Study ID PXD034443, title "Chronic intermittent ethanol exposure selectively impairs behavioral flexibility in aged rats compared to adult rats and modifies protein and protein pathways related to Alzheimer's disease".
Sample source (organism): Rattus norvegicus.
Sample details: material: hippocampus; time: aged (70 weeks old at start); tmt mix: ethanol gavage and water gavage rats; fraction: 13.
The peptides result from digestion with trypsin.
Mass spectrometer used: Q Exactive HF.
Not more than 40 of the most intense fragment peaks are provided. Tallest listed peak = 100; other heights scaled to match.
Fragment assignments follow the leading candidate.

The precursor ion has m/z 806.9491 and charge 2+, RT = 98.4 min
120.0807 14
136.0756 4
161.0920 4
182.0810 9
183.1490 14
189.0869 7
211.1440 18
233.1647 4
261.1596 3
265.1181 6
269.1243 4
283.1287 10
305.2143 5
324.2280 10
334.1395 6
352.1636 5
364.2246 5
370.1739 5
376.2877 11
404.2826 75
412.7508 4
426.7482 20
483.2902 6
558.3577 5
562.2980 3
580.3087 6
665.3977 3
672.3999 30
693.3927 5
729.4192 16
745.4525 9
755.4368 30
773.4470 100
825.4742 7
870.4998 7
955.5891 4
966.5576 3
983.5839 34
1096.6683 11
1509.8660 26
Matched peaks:
ion	m/z
imm F	120.08
imm Y	136.08
internal-ST-CO	161.09
y1	182.08
internal-PL-CO	183.15
internal-ST	189.09
internal-PL	211.14
internal-LF-CO	233.16
internal-LF	261.16
y2-H2O	265.12
internal-PGN	269.12
y2	283.13
intact tag	305.21
internal-PLL	324.23
internal-PGNT	370.17
a1	376.29
b1	404.28
b3	558.36
internal-PGNTPL	580.31
b4	672.40
a5	745.45
b5-H2O	755.44
b5	773.45
b6	870.50
a7	955.59
b7-NH3	966.56
b7	983.58
b8	1096.67
What it could be: {"[+304.2071]-VPGNTPLLFSTY": 0.99}
Formula: C70[13C]7H118N14[15N]2O21
Mass error: +0.2 ppm
Backbone bonds with an ion: 9 of 11
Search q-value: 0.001
Peptide ends: one end was not made by the enzyme
Order taken from the database: P2-G3, F9-S10